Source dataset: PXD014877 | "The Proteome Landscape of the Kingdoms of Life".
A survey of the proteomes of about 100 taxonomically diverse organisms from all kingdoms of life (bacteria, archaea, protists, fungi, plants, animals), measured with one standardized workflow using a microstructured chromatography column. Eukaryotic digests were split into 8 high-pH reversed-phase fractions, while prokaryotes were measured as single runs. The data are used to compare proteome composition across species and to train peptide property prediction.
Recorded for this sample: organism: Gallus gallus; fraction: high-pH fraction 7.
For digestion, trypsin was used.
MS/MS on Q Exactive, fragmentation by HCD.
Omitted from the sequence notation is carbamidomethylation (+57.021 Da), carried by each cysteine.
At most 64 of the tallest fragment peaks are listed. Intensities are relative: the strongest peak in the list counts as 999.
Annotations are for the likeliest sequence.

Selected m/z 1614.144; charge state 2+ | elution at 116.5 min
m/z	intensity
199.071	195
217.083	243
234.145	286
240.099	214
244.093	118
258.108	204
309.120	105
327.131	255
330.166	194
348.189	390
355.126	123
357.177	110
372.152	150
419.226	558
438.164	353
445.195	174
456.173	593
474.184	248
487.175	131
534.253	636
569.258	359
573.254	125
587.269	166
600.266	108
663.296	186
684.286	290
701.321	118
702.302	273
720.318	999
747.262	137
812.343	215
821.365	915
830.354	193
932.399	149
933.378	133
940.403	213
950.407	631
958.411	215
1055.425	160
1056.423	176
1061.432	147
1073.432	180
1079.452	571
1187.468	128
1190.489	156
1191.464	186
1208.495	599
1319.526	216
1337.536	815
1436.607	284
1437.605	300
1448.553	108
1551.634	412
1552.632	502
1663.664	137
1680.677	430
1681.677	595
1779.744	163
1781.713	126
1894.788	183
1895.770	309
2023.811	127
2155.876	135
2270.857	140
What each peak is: {"y_2 +SK": 234.145, "y_3 +N": 348.189, "y_4 +A": 419.226, "y_5 +D": 534.253, "y_6 +E": 663.296, "y_7 +G": 720.318, "y_8 +T": 821.365, "y_9 +E": 950.407, "y_10 +E": 1079.452, "y_11 +E": 1208.495, "y_12 +E": 1337.536, "y_13 +V": 1436.607, "y_14 +D": 1551.634, "y_15 +E": 1680.677, "y_16 +V": 1779.744, "y_18 +ED": 2023.811, "b_2 +EQ": 258.108, "b_4 +SE": 474.184, "b_5 +L": 587.269, "b_6 +D": 702.302, "b_7 +Q": 830.354, "b_8 +Q": 958.411, "b_9 +D": 1073.432, "b_12 +MED": 1448.553, "y_9-H2O": 932.399, "y_9-NH3": 933.378, "y_10-H2O": 1061.432, "y_11-H2O": 1190.489, "y_11-NH3": 1191.464, "y_12-H2O": 1319.526, "b_2-H2O": 240.099, "b_3-H2O": 327.131, "b_4-H2O": 456.173, "b_5-H2O": 569.258, "b_6-H2O": 684.286, "b_7-H2O": 812.343, "b_8-H2O": 940.403, "b_9-H2O": 1055.425, "b_9-NH3": 1056.423, "internal SE-H2O": 199.071, "internal SE": 217.083, "internal DQ": 244.093, "internal SEL": 330.166, "internal LDQ": 357.177, "internal DQQ": 372.152, "internal SELD": 445.195, "y_13 isotope": 1437.605, "y_14 isotope": 1552.632, "y_15 isotope": 1681.677}
Sequence: EQSELDQQDMEDVEDVEEEETGEDANSK (prob. 99%)
Modified residues: none | Theoretical neutral mass: 3226.2739 Da | Backbone bonds with an ion: 23 of 27 | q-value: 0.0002 | Species: Gallus gallus | Observed mass: 3226.273 Da